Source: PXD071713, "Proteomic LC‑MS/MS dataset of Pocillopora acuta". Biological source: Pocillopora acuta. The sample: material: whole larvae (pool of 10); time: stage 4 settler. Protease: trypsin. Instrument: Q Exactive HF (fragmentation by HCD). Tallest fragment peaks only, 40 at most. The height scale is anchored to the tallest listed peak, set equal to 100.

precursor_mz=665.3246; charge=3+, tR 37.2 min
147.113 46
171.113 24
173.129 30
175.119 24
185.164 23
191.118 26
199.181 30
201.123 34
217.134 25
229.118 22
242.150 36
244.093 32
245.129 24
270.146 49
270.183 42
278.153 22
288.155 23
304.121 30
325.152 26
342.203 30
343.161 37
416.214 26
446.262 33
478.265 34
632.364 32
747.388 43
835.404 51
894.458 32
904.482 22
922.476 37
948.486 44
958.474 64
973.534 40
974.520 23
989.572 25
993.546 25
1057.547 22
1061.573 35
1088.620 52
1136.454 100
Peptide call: ENVIQLDSSNFDSVALDK, 90%
Calculated mass: 1992.9640 Da; Intensity explained: 20%; Measured neutral mass: 1992.952 Da
Explained peaks: {"147.113": "y1", "747.388": "y7", "343.161": "b3", "446.262": "y4", "894.458": "y8", "632.364": "y6", "244.093": "b2", "325.152": "b3-H2O"}